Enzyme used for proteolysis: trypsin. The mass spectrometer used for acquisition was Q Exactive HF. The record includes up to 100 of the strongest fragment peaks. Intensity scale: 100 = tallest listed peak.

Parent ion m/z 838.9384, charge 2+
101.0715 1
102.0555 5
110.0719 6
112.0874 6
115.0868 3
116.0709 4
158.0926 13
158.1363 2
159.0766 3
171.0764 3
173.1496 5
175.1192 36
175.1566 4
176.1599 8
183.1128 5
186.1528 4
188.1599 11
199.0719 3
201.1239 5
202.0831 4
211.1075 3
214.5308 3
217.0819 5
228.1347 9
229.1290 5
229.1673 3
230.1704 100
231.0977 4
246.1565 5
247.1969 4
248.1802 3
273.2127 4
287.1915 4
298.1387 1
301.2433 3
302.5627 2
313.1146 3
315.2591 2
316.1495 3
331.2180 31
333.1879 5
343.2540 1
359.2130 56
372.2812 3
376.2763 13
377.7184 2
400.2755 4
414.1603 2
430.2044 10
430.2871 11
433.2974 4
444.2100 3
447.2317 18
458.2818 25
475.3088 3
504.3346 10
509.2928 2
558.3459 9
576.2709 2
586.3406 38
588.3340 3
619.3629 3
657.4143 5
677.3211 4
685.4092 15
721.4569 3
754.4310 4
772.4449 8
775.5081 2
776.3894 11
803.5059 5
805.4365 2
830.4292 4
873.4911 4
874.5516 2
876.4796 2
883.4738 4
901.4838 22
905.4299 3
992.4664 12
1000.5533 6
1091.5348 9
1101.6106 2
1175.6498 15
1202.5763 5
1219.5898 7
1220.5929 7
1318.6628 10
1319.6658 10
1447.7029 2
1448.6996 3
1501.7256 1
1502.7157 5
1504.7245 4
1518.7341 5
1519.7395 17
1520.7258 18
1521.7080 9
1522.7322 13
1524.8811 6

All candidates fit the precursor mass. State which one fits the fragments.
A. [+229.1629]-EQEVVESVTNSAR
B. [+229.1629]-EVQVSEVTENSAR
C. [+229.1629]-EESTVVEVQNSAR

[+229.1629]-EVQVSEVTENSAR, listed as B. Matching b and y ions: 6 for A, 20 for B and 6 for C.

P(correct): 99%
Explained peaks: 175.1192: y1+; 246.1565: y2+; 333.1879: y3+; 447.2317: y4+; 576.2709: y5+; 677.3211: y6+; 776.3894: y7+; 905.4299: y8+; 992.4664: y9+; 1091.5348: y10+; 1219.5898: y11+; 1318.6628: y12+; 359.2130: b1+; 458.2818: b2+; 586.3406: b3+; 685.4092: b4+; 772.4449: b5+; 901.4838: b6+; 1000.5533: b7+; 1101.6106: b8+; 158.0926: y1-NH3+; 229.1290: y2-NH3+; 430.2044: y4-NH3+; 1202.5763: y11-NH3+; 754.4310: b5-H2O+; 883.4738: b6-H2O+; 331.2180: a1+; 430.2871: a2+; 558.3459: a3+; 657.4143: a4+; 873.4911: a6+; 830.4292: parent-NH3++; 159.0766: int SA; 183.1128: int VT-H2O; 199.0719: int SE-H2O; 201.1239: int VT; 202.0831: int NS; 217.0819: int SE; 228.1347: int VQ; 231.0977: int TE; 298.1387: int VSE-H2O; 316.1495: int VSE; 444.2100: int QVSE; 101.0715: Imm-Q; 102.0555: Imm-E; 112.0874: Imm-R-NH3; 230.1704: cleaved tag; 1220.5929: y11+ M+1; 1319.6658: y12+ M+1